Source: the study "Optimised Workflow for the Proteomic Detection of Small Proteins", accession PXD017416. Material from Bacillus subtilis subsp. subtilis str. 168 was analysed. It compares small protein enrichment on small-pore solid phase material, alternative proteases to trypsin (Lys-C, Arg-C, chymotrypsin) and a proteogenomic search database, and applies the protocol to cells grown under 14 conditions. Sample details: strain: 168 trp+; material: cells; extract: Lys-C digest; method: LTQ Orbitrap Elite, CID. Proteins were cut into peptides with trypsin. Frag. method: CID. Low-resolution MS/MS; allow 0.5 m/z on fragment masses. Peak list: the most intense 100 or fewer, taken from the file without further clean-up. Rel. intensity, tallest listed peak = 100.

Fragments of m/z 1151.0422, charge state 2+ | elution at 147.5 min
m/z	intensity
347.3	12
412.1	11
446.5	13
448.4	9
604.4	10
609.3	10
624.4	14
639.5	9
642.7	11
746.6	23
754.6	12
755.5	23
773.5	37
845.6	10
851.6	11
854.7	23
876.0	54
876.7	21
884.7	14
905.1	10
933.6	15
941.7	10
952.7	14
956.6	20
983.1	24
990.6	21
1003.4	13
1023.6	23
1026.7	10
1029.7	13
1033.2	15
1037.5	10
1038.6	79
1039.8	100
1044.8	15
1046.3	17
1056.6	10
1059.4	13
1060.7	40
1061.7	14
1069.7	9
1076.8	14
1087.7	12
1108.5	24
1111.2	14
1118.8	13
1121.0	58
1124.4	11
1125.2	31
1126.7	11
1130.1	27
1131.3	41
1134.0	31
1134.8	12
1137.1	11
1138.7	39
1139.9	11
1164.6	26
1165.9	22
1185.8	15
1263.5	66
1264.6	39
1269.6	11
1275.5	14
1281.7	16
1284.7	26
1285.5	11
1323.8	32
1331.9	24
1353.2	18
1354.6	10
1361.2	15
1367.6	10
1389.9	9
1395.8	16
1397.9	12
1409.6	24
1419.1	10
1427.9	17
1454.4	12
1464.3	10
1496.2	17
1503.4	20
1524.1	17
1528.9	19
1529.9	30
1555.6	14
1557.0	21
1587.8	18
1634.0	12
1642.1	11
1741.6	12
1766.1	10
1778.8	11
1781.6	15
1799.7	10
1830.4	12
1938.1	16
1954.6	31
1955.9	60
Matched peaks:
347.3	y3 +SLK
446.5	y4 +V
746.6	y7 +NEG
1038.6	y9 +YE
1284.7	y11 +FV
1528.9	y13 +DE
1037.5	y18(2+)
773.5	b7
1164.6	b10 +DEF
1263.5	b11 +V
1555.6	b13 +YE
1954.6	b17
755.5	b7-H2O
1264.6	b11+i
1285.5	y11+i
Possible peptides:
- (carb)-AIDESTIDEFVYENEGVSLK (low)